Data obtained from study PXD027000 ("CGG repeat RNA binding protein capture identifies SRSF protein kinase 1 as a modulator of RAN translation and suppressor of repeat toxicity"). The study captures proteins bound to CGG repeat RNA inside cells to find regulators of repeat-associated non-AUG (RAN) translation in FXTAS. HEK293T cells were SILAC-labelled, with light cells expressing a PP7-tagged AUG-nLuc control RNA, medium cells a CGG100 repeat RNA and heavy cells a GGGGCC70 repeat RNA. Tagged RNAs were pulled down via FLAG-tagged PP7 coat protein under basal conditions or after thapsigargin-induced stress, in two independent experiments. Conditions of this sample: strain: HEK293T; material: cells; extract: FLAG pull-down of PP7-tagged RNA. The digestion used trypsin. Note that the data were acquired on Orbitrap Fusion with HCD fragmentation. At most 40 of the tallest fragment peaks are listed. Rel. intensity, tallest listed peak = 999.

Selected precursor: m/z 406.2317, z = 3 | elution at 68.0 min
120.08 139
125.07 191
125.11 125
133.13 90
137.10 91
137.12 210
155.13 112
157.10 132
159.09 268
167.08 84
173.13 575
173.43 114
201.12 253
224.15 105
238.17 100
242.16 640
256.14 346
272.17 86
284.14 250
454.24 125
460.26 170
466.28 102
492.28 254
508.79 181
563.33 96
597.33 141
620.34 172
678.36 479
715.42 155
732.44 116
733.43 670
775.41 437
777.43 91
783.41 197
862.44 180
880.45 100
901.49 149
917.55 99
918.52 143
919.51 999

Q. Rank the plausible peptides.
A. LSPWIR(+10)PDSK(+8) (prob. 99%)

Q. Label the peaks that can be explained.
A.
mz,ion
155.13,y(1)
242.16,y(2)
454.24,y(4)
620.34,y(5)
733.43,y(6)
919.51,y(7)
460.26,y(7)^2+
508.79,y(8)^2+
201.12,b(2)
137.12,y(1)-H2O
224.15,y(2)-H2O
715.42,y(6)-H2O
901.49,y(7)-H2O
173.13,a(2)
256.14,internal-PW-CO
284.14,internal-PW
466.28,internal-WIR(+10)
492.28,internal-IR(+10)PD
563.33,internal-PWIR(+10)
775.41,internal-PWIR(+10)PD
159.09,immonium W

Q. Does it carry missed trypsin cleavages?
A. No.

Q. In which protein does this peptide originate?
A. Protein arginine N-methyltransferase 5 (PRMT5, O14744), residues 86 to 95.